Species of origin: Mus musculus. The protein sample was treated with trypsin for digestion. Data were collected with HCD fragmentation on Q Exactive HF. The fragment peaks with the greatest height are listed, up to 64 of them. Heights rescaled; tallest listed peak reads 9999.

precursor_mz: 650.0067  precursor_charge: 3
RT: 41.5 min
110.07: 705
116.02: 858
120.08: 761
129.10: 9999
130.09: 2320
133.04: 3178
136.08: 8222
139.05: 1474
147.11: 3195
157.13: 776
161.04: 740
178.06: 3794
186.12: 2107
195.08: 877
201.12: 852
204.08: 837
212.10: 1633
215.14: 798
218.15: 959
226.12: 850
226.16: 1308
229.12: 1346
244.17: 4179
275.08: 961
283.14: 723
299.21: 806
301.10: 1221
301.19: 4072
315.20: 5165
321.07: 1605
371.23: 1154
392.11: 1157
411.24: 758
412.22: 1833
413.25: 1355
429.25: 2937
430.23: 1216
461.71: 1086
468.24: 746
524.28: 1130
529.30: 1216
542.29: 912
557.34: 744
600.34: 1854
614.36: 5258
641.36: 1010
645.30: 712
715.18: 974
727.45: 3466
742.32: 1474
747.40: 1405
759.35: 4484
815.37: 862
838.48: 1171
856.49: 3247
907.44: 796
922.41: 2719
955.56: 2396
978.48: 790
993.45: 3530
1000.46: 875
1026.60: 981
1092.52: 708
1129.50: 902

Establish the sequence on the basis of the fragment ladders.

The precursor at m/z 650.0067, charge 3+, has a neutral mass of 1946.998 Da.

From a start of water plus a proton (19.018), the y ions read from the C-terminal end:
y1 147.11: +128.09 = K
y2 218.15: +71.04 = A
y3 315.20: +97.05 = P
y4 429.25: +114.05 = N
y5 557.34: +128.09 = K
y6 614.36: +57.02 = G
y7 727.45: +113.09 = L/I
y8 856.49: +129.04 = E
y9 955.56: +99.07 = V
y10 1026.60: +71.04 = A
Subtract the last y ion from the whole peptide (MH+): 921.41 = residues left unassigned

Reading from the N-terminal end, the b series starts at a proton (1.007):
b 371.23: +370.22 = residues left unassigned
b 645.30: +274.07 = a mass that would fit C(+57.02) + N
b 759.35: +114.05 = N
b 922.41: +163.06 = Y
b 993.45: +71.04 = A
b 1092.52: +99.07 = V

Together the steps give {370.22}{274.07}NYAVELGKNPAK, with each open stretch written as its mass. L is written for L/I.

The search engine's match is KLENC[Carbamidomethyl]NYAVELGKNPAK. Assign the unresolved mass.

KLE weighs 370.222, for the gap of 370.22.
NC[Carbamidomethyl] weighs 274.074, for the gap of 274.07.
Whole peptide: calculated 1946.988 Da, measured 1946.998.

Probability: 99%
Ions assigned:
147.11,y1
218.15,y2
315.20,y3
429.25,y4
557.34,y5
614.36,y6
727.45,y7
856.49,y8
955.56,y9
1026.60,y10
371.23,b3
645.30,b5
759.35,b6
922.41,b7
461.71,b7^2
993.45,b8
1092.52,b9
129.10,y1-H2O
130.09,y1-NH3
201.12,y2-NH3
411.24,y4-H2O
412.22,y4-NH3
838.48,y8-H2O
468.24,b4-NH3
742.32,b6-NH3
186.12,internal-GK
212.10,internal-NP
229.12,internal-VE
275.08,internal-NC[Carbamidomethyl]
283.14,internal-NPA
299.21,internal-LGK
413.25,internal-LGKN
133.04,immonium C(cam)
136.08,immonium Y